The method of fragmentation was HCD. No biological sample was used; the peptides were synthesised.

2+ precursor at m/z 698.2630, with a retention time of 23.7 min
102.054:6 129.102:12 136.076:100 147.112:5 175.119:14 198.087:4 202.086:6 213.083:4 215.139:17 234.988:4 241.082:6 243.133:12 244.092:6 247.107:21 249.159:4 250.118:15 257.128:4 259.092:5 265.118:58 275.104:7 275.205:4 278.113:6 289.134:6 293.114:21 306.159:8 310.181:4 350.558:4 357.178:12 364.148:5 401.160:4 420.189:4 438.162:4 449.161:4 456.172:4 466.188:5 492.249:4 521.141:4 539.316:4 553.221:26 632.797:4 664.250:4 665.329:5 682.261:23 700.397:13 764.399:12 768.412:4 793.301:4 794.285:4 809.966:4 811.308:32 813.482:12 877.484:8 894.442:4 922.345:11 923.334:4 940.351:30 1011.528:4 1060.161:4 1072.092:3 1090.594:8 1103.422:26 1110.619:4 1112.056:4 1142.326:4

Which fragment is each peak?
102.054 is a1; 136.076 is Imm-Y; 175.119 is y1; 241.082 is int(EE-H2O); 259.092 is int(EE); 265.118 is a2; 275.104 is b2-H2O; 289.134 is y2-NH3; 293.114 is b2; 306.159 is y2; 438.162 is b3-H2O; 449.161 is y3-NH3; 456.172 is b3; 466.188 is y3; 553.221 is y4; 664.250 is y5-H2O; 682.261 is y5; 793.301 is y6-H2O; 794.285 is y6-NH3; 811.308 is y6; 922.345 is y7-H2O; 923.334 is y7-NH3; 940.351 is y7; 1103.422 is y8

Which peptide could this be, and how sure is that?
{"EYYEEESC(cam)MR": 0.99}